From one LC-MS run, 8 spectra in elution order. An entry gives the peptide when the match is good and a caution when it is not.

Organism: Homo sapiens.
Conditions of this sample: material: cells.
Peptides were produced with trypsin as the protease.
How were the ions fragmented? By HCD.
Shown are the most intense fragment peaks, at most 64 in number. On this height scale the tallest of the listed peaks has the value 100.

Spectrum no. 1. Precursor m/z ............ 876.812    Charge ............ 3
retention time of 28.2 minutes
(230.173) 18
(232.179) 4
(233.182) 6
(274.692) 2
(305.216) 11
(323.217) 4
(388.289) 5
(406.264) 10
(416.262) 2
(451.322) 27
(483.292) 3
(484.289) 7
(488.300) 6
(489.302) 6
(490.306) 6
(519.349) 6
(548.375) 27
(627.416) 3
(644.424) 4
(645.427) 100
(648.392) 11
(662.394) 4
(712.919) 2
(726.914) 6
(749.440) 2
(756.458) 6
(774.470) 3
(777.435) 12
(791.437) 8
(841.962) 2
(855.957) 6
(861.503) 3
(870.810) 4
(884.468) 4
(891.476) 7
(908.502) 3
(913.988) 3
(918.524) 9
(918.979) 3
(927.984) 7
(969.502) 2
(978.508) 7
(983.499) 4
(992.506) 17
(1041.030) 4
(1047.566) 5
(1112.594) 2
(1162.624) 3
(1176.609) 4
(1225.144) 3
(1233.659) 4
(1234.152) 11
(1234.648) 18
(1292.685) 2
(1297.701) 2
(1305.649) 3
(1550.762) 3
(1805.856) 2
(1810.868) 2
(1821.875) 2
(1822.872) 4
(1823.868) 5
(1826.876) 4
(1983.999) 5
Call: [TMTpro]-TLEENK[TMTpro]EEEGSEPPK[TMTpro]
Estimated confidence: 0.99
Modified residues: a TMTpro tag on the N-terminus, a TMTpro tag on K6 and a TMTpro tag on K15
Share of listed intensity explained: 68%
Backbone bonds with an ion: 14 of 14
Precursor neutral mass: 2627.414 Da
Order not fixed by the main ion series: none
Assignments:
(230.173) 18 "?"
(232.179) 4 "?"
(233.182) 6 "?"
(274.692) 2 "y2(2+)"
(305.216) 11 "cleaved tag"
(323.217) 4 "y3(2+)"
(388.289) 5 "?"
(406.264) 10 "b1"
(416.262) 2 "?"
(451.322) 27 "y1"
(483.292) 3 "?"
(484.289) 7 "?"
(488.300) 6 "?"
(489.302) 6 "?"
(490.306) 6 "?"
(519.349) 6 "b2"
(548.375) 27 "y2"
(627.416) 3 "y3-H2O"
(644.424) 4 "?"
(645.427) 100 "y3"
(648.392) 11 "b3"
(662.394) 4 "b6(2+)"
(712.919) 2 "?"
(726.914) 6 "b7(2+)"
(749.440) 2 "a4"
(756.458) 6 "y4-H2O"
(774.470) 3 "y4"
(777.435) 12 "b4"
(791.437) 8 "b8(2+)"
(841.962) 2 "?"
(855.957) 6 "b9(2+)"
(861.503) 3 "y5"
(870.810) 4 "precursor-H2O(3+)"
(884.468) 4 "b10(2+)"
(891.476) 7 "b5"
(908.502) 3 "?"
(913.988) 3 "?"
(918.524) 9 "y6"
(918.979) 3 "b11-H2O(2+)"
(927.984) 7 "b11(2+)"
(969.502) 2 "?"
(978.508) 7 "?"
(983.499) 4 "b12-H2O(2+)"
(992.506) 17 "b12(2+)"
(1041.030) 4 "b13(2+)"
(1047.566) 5 "y7"
(1112.594) 2 "?"
(1162.624) 3 "?"
(1176.609) 4 "y8"
(1225.144) 3 "?"
(1233.659) 4 "?"
(1234.152) 11 "?"
(1234.648) 18 "?"
(1292.685) 2 "?"
(1297.701) 2 "?"
(1305.649) 3 "y9"
(1550.762) 3 "?"
(1805.856) 2 "?"
(1810.868) 2 "?"
(1821.875) 2 "?"
(1822.872) 4 "?"
(1823.868) 5 "?"
(1826.876) 4 "?"
(1983.999) 5 "b12"

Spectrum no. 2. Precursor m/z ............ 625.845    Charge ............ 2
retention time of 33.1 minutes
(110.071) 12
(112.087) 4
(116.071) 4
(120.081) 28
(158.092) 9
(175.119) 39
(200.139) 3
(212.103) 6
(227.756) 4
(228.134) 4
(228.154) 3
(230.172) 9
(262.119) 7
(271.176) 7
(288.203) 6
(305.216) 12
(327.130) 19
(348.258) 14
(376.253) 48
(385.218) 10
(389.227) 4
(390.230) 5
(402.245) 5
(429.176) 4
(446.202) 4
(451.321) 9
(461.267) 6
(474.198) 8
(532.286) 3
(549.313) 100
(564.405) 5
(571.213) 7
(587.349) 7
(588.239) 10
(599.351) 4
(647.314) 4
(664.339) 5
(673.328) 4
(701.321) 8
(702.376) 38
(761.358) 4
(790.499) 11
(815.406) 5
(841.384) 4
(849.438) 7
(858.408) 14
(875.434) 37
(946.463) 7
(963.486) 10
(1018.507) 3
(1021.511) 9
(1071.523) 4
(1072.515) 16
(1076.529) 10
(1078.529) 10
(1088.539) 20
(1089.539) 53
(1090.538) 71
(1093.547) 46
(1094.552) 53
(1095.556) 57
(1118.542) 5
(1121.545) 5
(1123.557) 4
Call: [TMTpro]-APNDFNLR
Estimated confidence: 0.99
Modified residues: a TMTpro tag on the N-terminus
Share of listed intensity explained: 51%
Backbone bonds with an ion: 6 of 7
Precursor neutral mass: 1249.675 Da
Order not fixed by the main ion series: P2-N3
Assignments:
(110.071) 12 "?"
(112.087) 4 "immonium R-NH3"
(116.071) 4 "?"
(120.081) 28 "immonium F"
(158.092) 9 "y1-NH3"
(175.119) 39 "y1"
(200.139) 3 "internal NL-CO"
(212.103) 6 "internal PN"
(227.756) 4 "?"
(228.134) 4 "internal NL"
(228.154) 3 "?"
(230.172) 9 "?"
(262.119) 7 "internal FN"
(271.176) 7 "y2-NH3"
(288.203) 6 "y2"
(305.216) 12 "cleaved tag"
(327.130) 19 "internal PND"
(348.258) 14 "a1"
(376.253) 48 "b1"
(385.218) 10 "y3-NH3"
(389.227) 4 "?"
(390.230) 5 "?"
(402.245) 5 "y3"
(429.176) 4 "?"
(446.202) 4 "?"
(451.321) 9 "?"
(461.267) 6 "?"
(474.198) 8 "internal PNDF"
(532.286) 3 "y4-NH3"
(549.313) 100 "y4"
(564.405) 5 "?"
(571.213) 7 "?"
(587.349) 7 "b3"
(588.239) 10 "internal PNDFN"
(599.351) 4 "?"
(647.314) 4 "y5-NH3"
(664.339) 5 "y5"
(673.328) 4 "?"
(701.321) 8 "internal PNDFNL"
(702.376) 38 "b4"
(761.358) 4 "y6-NH3"
(790.499) 11 "?"
(815.406) 5 "?"
(841.384) 4 "?"
(849.438) 7 "b5"
(858.408) 14 "y7-NH3"
(875.434) 37 "y7"
(946.463) 7 "b6-NH3"
(963.486) 10 "b6"
(1018.507) 3 "?"
(1021.511) 9 "?"
(1071.523) 4 "?"
(1072.515) 16 "?"
(1076.529) 10 "?"
(1078.529) 10 "?"
(1088.539) 20 "?"
(1089.539) 53 "?"
(1090.538) 71 "?"
(1093.547) 46 "?"
(1094.552) 53 "?"
(1095.556) 57 "?"
(1118.542) 5 "?"
(1121.545) 5 "?"
(1123.557) 4 "?"

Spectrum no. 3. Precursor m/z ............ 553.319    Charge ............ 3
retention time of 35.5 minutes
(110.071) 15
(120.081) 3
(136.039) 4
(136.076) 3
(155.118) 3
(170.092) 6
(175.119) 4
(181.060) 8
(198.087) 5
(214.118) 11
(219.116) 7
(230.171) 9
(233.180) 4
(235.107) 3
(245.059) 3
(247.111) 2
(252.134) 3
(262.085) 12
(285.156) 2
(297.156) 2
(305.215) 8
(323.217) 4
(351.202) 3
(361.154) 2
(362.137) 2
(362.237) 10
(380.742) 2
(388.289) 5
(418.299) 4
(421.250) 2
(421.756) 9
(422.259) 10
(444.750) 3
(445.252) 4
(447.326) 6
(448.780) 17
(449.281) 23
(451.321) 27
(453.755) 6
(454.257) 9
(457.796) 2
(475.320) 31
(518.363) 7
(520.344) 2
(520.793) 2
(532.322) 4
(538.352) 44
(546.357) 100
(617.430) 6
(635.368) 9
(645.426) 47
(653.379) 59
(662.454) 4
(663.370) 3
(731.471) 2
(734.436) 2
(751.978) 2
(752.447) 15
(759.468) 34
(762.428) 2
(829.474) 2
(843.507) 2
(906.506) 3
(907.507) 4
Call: [TMTpro]-GLAVNM[Oxidation]VDSK[TMTpro]
Estimated confidence: 0.99
Modified residues: a TMTpro tag on the N-terminus, oxidation on M6 and a TMTpro tag on K10
Share of listed intensity explained: 69%
Backbone bonds with an ion: 9 of 9
Precursor neutral mass: 1656.935 Da
Order not fixed by the main ion series: none
Assignments:
(110.071) 15 "?"
(120.081) 3 "?"
(136.039) 4 "?"
(136.076) 3 "?"
(155.118) 3 "?"
(170.092) 6 "?"
(175.119) 4 "?"
(181.060) 8 "?"
(198.087) 5 "?"
(214.118) 11 "internal VN"
(219.116) 7 "internal M[Oxidation]V-CO"
(230.171) 9 "?"
(233.180) 4 "?"
(235.107) 3 "?"
(245.059) 3 "?"
(247.111) 2 "internal M[Oxidation]V"
(252.134) 3 "?"
(262.085) 12 "internal NM[Oxidation]"
(285.156) 2 "internal AVN"
(297.156) 2 "?"
(305.215) 8 "cleaved tag"
(323.217) 4 "?"
(351.202) 3 "?"
(361.154) 2 "internal VNM[Oxidation]"
(362.137) 2 "internal M[Oxidation]VD"
(362.237) 10 "b1"
(380.742) 2 "?"
(388.289) 5 "?"
(418.299) 4 "?"
(421.250) 2 "?"
(421.756) 9 "?"
(422.259) 10 "?"
(444.750) 3 "?"
(445.252) 4 "?"
(447.326) 6 "a2"
(448.780) 17 "?"
(449.281) 23 "?"
(451.321) 27 "y1"
(453.755) 6 "?"
(454.257) 9 "?"
(457.796) 2 "?"
(475.320) 31 "b2"
(518.363) 7 "a3"
(520.344) 2 "y2-H2O"
(520.793) 2 "?"
(532.322) 4 "?"
(538.352) 44 "y2"
(546.357) 100 "b3"
(617.430) 6 "a4"
(635.368) 9 "y3-H2O"
(645.426) 47 "b4"
(653.379) 59 "y3"
(662.454) 4 "?"
(663.370) 3 "?"
(731.471) 2 "a5"
(734.436) 2 "y4-H2O"
(751.978) 2 "?"
(752.447) 15 "y4"
(759.468) 34 "b5"
(762.428) 2 "?"
(829.474) 2 "precursor(2+)"
(843.507) 2 "?"
(906.506) 3 "b6"
(907.507) 4 "?"

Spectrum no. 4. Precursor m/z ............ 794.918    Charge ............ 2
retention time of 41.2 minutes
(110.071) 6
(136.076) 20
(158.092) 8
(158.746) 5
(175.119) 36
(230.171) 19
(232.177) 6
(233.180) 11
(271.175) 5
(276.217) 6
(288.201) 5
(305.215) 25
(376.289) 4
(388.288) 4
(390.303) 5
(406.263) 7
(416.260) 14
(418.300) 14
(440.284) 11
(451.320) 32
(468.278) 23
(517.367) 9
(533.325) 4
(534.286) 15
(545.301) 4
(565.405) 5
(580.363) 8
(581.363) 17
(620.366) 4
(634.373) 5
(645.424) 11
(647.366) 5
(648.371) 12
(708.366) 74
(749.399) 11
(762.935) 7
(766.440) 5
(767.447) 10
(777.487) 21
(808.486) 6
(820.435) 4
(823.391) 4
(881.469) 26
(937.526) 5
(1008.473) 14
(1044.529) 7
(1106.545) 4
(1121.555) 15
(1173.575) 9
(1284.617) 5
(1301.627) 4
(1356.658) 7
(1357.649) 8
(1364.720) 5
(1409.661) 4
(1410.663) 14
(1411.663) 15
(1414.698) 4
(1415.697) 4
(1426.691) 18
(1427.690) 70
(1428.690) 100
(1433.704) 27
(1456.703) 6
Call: [TMTpro]-YLGQDYEQLR
Estimated confidence: 0.99
Modified residues: a TMTpro tag on the N-terminus
Share of listed intensity explained: 39%
Backbone bonds with an ion: 8 of 9
Precursor neutral mass: 1587.821 Da
Order not fixed by the main ion series: G3-Q4
Assignments:
(110.071) 6 "?"
(136.076) 20 "immonium Y"
(158.092) 8 "y1-NH3"
(158.746) 5 "?"
(175.119) 36 "y1"
(230.171) 19 "?"
(232.177) 6 "?"
(233.180) 11 "?"
(271.175) 5 "y2-NH3"
(276.217) 6 "?"
(288.201) 5 "y2"
(305.215) 25 "cleaved tag"
(376.289) 4 "?"
(388.288) 4 "?"
(390.303) 5 "?"
(406.263) 7 "?"
(416.260) 14 "y3"
(418.300) 14 "?"
(440.284) 11 "a1"
(451.320) 32 "?"
(468.278) 23 "b1"
(517.367) 9 "?"
(533.325) 4 "?"
(534.286) 15 "?"
(545.301) 4 "y4"
(565.405) 5 "?"
(580.363) 8 "?"
(581.363) 17 "b2"
(620.366) 4 "b3-H2O"
(634.373) 5 "?"
(645.424) 11 "?"
(647.366) 5 "?"
(648.371) 12 "?"
(708.366) 74 "y5"
(749.399) 11 "?"
(762.935) 7 "?"
(766.440) 5 "b4"
(767.447) 10 "?"
(777.487) 21 "?"
(808.486) 6 "?"
(820.435) 4 "?"
(823.391) 4 "y6"
(881.469) 26 "b5"
(937.526) 5 "?"
(1008.473) 14 "y8"
(1044.529) 7 "b6"
(1106.545) 4 "?"
(1121.555) 15 "y9"
(1173.575) 9 "b7"
(1284.617) 5 "b8-NH3"
(1301.627) 4 "b8"
(1356.658) 7 "?"
(1357.649) 8 "?"
(1364.720) 5 "?"
(1409.661) 4 "?"
(1410.663) 14 "?"
(1411.663) 15 "?"
(1414.698) 4 "b9"
(1415.697) 4 "b9 13C"
(1426.691) 18 "?"
(1427.690) 70 "?"
(1428.690) 100 "?"
(1433.704) 27 "?"
(1456.703) 6 "?"

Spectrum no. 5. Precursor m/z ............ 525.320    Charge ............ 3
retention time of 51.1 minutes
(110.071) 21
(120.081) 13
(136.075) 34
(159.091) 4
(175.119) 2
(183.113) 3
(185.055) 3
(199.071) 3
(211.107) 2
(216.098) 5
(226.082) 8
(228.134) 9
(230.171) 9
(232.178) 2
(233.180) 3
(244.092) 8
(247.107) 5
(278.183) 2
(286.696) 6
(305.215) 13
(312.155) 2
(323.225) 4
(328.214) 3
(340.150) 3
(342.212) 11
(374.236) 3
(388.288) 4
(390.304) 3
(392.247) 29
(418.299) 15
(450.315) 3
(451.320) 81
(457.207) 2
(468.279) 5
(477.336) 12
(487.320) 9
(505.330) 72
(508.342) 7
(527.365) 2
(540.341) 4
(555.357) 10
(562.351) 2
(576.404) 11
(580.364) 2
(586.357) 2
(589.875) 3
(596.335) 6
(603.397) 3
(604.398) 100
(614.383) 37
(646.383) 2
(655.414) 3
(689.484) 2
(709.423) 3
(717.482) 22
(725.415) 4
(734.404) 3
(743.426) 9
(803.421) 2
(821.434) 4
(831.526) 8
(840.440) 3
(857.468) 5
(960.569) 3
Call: [TMTpro]-SIVLNEYK[TMTpro]
Estimated confidence: 0.99
Modified residues: a TMTpro tag on the N-terminus and a TMTpro tag on K8
Share of listed intensity explained: 71%
Backbone bonds with an ion: 7 of 7
Precursor neutral mass: 1572.938 Da
Order not fixed by the main ion series: none
Assignments:
(110.071) 21 "?"
(120.081) 13 "?"
(136.075) 34 "immonium Y"
(159.091) 4 "?"
(175.119) 2 "?"
(183.113) 3 "?"
(185.055) 3 "?"
(199.071) 3 "?"
(211.107) 2 "?"
(216.098) 5 "internal NE-CO"
(226.082) 8 "internal NE-H2O"
(228.134) 9 "internal LN"
(230.171) 9 "?"
(232.178) 2 "?"
(233.180) 3 "?"
(244.092) 8 "internal NE"
(247.107) 5 "?"
(278.183) 2 "?"
(286.696) 6 "?"
(305.215) 13 "cleaved tag"
(312.155) 2 "?"
(323.225) 4 "?"
(328.214) 3 "?"
(340.150) 3 "?"
(342.212) 11 "?"
(374.236) 3 "?"
(388.288) 4 "?"
(390.304) 3 "?"
(392.247) 29 "b1"
(418.299) 15 "?"
(450.315) 3 "?"
(451.320) 81 "y1"
(457.207) 2 "?"
(468.279) 5 "?"
(477.336) 12 "a2"
(487.320) 9 "b2-H2O"
(505.330) 72 "b2"
(508.342) 7 "?"
(527.365) 2 "?"
(540.341) 4 "?"
(555.357) 10 "?"
(562.351) 2 "?"
(576.404) 11 "a3"
(580.364) 2 "?"
(586.357) 2 "?"
(589.875) 3 "?"
(596.335) 6 "?"
(603.397) 3 "?"
(604.398) 100 "b3"
(614.383) 37 "y2"
(646.383) 2 "?"
(655.414) 3 "?"
(689.484) 2 "a4"
(709.423) 3 "?"
(717.482) 22 "b4"
(725.415) 4 "y3-H2O"
(734.404) 3 "?"
(743.426) 9 "y3"
(803.421) 2 "?"
(821.434) 4 "?"
(831.526) 8 "b5"
(840.440) 3 "y4-NH3"
(857.468) 5 "y4"
(960.569) 3 "b6"

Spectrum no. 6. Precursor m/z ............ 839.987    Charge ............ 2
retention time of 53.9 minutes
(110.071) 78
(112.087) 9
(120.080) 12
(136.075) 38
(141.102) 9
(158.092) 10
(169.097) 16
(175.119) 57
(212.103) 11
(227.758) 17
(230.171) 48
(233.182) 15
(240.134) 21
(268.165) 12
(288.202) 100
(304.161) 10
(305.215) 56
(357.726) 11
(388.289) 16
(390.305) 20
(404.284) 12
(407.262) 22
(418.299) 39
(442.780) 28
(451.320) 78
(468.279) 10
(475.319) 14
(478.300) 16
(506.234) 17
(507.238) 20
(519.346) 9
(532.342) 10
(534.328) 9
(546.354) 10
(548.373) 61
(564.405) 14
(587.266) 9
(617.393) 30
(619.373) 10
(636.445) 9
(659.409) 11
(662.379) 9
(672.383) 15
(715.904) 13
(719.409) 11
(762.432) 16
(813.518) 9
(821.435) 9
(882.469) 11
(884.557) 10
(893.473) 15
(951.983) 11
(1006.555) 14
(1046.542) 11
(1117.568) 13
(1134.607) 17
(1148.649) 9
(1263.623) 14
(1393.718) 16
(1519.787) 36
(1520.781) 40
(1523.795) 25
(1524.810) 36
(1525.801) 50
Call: [TMTpro]-LDGQYYAIK[TMTpro]
Estimated confidence: 0.50
Precursor neutral mass: 1677.959 Da
Assignments:
(110.071) 78 "?"
(112.087) 9 "?"
(120.080) 12 "?"
(136.075) 38 "immonium Y"
(141.102) 9 "?"
(158.092) 10 "?"
(169.097) 16 "?"
(175.119) 57 "?"
(212.103) 11 "?"
(227.758) 17 "?"
(230.171) 48 "?"
(233.182) 15 "?"
(240.134) 21 "?"
(268.165) 12 "?"
(288.202) 100 "?"
(304.161) 10 "?"
(305.215) 56 "cleaved tag"
(357.726) 11 "?"
(388.289) 16 "?"
(390.305) 20 "a1"
(404.284) 12 "?"
(407.262) 22 "?"
(418.299) 39 "b1"
(442.780) 28 "?"
(451.320) 78 "y1"
(468.279) 10 "?"
(475.319) 14 "?"
(478.300) 16 "?"
(506.234) 17 "?"
(507.238) 20 "?"
(519.346) 9 "?"
(532.342) 10 "?"
(534.328) 9 "?"
(546.354) 10 "?"
(548.373) 61 "?"
(564.405) 14 "y2"
(587.266) 9 "?"
(617.393) 30 "?"
(619.373) 10 "?"
(636.445) 9 "?"
(659.409) 11 "?"
(662.379) 9 "?"
(672.383) 15 "?"
(715.904) 13 "?"
(719.409) 11 "?"
(762.432) 16 "?"
(813.518) 9 "?"
(821.435) 9 "?"
(882.469) 11 "?"
(884.557) 10 "?"
(893.473) 15 "?"
(951.983) 11 "?"
(1006.555) 14 "?"
(1046.542) 11 "?"
(1117.568) 13 "?"
(1134.607) 17 "?"
(1148.649) 9 "?"
(1263.623) 14 "?"
(1393.718) 16 "?"
(1519.787) 36 "?"
(1520.781) 40 "?"
(1523.795) 25 "?"
(1524.810) 36 "?"
(1525.801) 50 "?"

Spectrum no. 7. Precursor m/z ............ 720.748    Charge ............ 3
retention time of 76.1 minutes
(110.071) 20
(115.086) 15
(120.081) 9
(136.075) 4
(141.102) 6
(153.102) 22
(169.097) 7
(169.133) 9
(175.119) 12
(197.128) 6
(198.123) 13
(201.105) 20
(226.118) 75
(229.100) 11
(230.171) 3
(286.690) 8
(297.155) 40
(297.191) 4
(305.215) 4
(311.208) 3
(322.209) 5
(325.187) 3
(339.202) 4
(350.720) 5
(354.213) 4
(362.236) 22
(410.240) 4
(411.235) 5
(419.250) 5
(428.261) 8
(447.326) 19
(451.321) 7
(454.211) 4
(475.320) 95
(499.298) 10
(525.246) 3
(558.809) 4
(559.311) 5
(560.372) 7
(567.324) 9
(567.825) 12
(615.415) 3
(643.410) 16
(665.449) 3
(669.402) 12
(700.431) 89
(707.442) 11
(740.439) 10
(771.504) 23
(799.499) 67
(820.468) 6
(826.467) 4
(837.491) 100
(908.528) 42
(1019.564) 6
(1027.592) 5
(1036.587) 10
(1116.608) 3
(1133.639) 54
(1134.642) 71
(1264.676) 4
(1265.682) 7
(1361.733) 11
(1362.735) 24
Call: [TMTpro]-GIPAGVPMPQAPAGLAGPVR
Estimated confidence: 0.99
Modified residues: a TMTpro tag on the N-terminus
Share of listed intensity explained: 86%
Backbone bonds with an ion: 15 of 19
Precursor neutral mass: 2159.222 Da
Order not fixed by the main ion series: P3-A4, G14-L15, G17-V19
Assignments:
(110.071) 20 "?"
(115.086) 15 "?"
(120.081) 9 "?"
(136.075) 4 "?"
(141.102) 6 "internal PA-CO"
(153.102) 22 "?"
(169.097) 7 "internal PA"
(169.133) 9 "internal VP-CO"
(175.119) 12 "y1"
(197.128) 6 "internal VP"
(198.123) 13 "internal PQ-CO"
(201.105) 20 "internal PM-CO"
(226.118) 75 "internal PQ"
(229.100) 11 "internal PM"
(230.171) 3 "?"
(286.690) 8 "?"
(297.155) 40 "internal PQA"
(297.191) 4 "?"
(305.215) 4 "cleaved tag"
(311.208) 3 "?"
(322.209) 5 "?"
(325.187) 3 "internal PAGV"
(339.202) 4 "internal IPAG"
(350.720) 5 "?"
(354.213) 4 "y3-NH3"
(362.236) 22 "b1"
(410.240) 4 "internal PAGLA"
(411.235) 5 "y4-NH3"
(419.250) 5 "y9(2+)"
(428.261) 8 "y4"
(447.326) 19 "a2"
(451.321) 7 "?"
(454.211) 4 "internal PMPQ"
(475.320) 95 "b2"
(499.298) 10 "y5"
(525.246) 3 "internal PMPQA"
(558.809) 4 "y12-NH3(2+)"
(559.311) 5 "y12-NH3(2+) 13C"
(560.372) 7 "?"
(567.324) 9 "y12(2+)"
(567.825) 12 "y12(2+) 13C"
(615.415) 3 "a4"
(643.410) 16 "b4"
(665.449) 3 "?"
(669.402) 12 "y7"
(700.431) 89 "b5"
(707.442) 11 "?"
(740.439) 10 "y8"
(771.504) 23 "a6"
(799.499) 67 "b6"
(820.468) 6 "y9-NH3"
(826.467) 4 "?"
(837.491) 100 "y9"
(908.528) 42 "y10"
(1019.564) 6 "y11-NH3"
(1027.592) 5 "b8"
(1036.587) 10 "y11"
(1116.608) 3 "y12-NH3"
(1133.639) 54 "y12"
(1134.642) 71 "y12 13C"
(1264.676) 4 "y13"
(1265.682) 7 "?"
(1361.733) 11 "y14"
(1362.735) 24 "?"

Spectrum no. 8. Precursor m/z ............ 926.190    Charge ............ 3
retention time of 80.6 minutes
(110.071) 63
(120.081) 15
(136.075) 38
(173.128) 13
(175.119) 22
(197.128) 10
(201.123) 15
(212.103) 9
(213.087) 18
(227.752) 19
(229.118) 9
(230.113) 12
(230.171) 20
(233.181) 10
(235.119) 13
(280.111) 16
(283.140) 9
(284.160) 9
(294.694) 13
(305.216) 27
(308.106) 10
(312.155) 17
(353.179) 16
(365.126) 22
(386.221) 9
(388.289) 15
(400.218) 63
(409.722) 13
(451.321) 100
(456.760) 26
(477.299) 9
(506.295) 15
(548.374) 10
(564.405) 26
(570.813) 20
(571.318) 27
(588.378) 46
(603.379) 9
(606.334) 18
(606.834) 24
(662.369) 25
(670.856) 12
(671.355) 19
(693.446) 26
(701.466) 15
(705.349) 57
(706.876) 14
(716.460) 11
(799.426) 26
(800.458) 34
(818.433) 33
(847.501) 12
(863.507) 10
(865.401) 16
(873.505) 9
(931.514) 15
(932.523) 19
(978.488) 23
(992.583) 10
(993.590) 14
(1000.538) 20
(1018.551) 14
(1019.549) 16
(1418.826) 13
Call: [TMTpro]-GNNDILSITQPDVIYQIHK[TMTpro]
Estimated confidence: 0.90
Modified residues: a TMTpro tag on the N-terminus and a TMTpro tag on K19
Share of listed intensity explained: 37%
Backbone bonds with an ion: 8 of 18
Precursor neutral mass: 2775.548 Da
Order not fixed by the main ion series: G1-D4, I8-I14, Y15-Q16
Assignments:
(110.071) 63 "immonium H"
(120.081) 15 "?"
(136.075) 38 "immonium Y"
(173.128) 13 "?"
(175.119) 22 "?"
(197.128) 10 "?"
(201.123) 15 "?"
(212.103) 9 "?"
(213.087) 18 "?"
(227.752) 19 "?"
(229.118) 9 "?"
(230.113) 12 "?"
(230.171) 20 "?"
(233.181) 10 "?"
(235.119) 13 "?"
(280.111) 16 "?"
(283.140) 9 "?"
(284.160) 9 "?"
(294.694) 13 "y2(2+)"
(305.216) 27 "cleaved tag"
(308.106) 10 "?"
(312.155) 17 "internal PDV"
(353.179) 16 "?"
(365.126) 22 "?"
(386.221) 9 "?"
(388.289) 15 "?"
(400.218) 63 "?"
(409.722) 13 "?"
(451.321) 100 "y1"
(456.760) 26 "?"
(477.299) 9 "?"
(506.295) 15 "?"
(548.374) 10 "?"
(564.405) 26 "?"
(570.813) 20 "?"
(571.318) 27 "?"
(588.378) 46 "y2"
(603.379) 9 "?"
(606.334) 18 "?"
(606.834) 24 "?"
(662.369) 25 "?"
(670.856) 12 "?"
(671.355) 19 "?"
(693.446) 26 "?"
(701.466) 15 "y3"
(705.349) 57 "b4"
(706.876) 14 "?"
(716.460) 11 "?"
(799.426) 26 "?"
(800.458) 34 "?"
(818.433) 33 "b5"
(847.501) 12 "?"
(863.507) 10 "?"
(865.401) 16 "?"
(873.505) 9 "?"
(931.514) 15 "b6"
(932.523) 19 "?"
(978.488) 23 "?"
(992.583) 10 "y5"
(993.590) 14 "?"
(1000.538) 20 "b7-H2O"
(1018.551) 14 "b7"
(1019.549) 16 "b7 13C"
(1418.826) 13 "?"